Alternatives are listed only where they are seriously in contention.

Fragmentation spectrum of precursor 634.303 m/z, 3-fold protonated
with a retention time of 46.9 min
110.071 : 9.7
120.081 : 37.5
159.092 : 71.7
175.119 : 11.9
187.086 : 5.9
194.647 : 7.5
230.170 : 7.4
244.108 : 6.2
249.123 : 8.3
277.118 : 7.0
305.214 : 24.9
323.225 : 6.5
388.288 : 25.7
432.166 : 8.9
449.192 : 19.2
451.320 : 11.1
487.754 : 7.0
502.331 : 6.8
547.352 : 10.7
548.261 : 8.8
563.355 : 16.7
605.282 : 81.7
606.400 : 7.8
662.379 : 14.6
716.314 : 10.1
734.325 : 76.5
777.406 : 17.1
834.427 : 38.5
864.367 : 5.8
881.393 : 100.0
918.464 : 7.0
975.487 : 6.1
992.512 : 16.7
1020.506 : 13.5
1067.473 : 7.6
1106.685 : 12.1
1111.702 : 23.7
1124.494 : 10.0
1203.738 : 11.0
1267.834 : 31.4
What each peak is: 881.393: y(7); 605.282: y(5); 734.325: y(6); 159.092: Imm-W; 834.427: b(5); 120.081: Imm-F; 305.214: cleaved tag; 449.192: y(3); 777.406: b(4); 992.512: a(6); 662.379: b(3); 1020.506: b(6); 175.119: y(1); 547.352: b(2); 716.314: y(6)-H2O; 1124.494: y(9); 432.166: y(3)-NH3; 548.261: y(4); 249.123: int(FE-CO); 1067.473: y(8); 277.118: int(FE); 244.108: int(GW); 864.367: y(7)-NH3
Best candidate: K[TMTpro]NDDGWFEGVC[Carbamidomethyl]NR
Probability correct: 98%
Not ruled out: none found
Formula: C75[13C]7H122N22[15N]2O26S
Calculated monoisotopic mass: 1899.8858 Da
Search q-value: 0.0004

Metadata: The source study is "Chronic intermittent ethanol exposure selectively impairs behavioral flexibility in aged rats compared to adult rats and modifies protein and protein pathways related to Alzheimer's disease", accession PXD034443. Sample origin: Rattus norvegicus. Experimental condition: material: hippocampus; time: young adult (8 weeks old at start); tmt mix: ethanol gavage and water gavage rats; fraction: 15. Enzyme used for proteolysis: trypsin. Instrument = Q Exactive HF.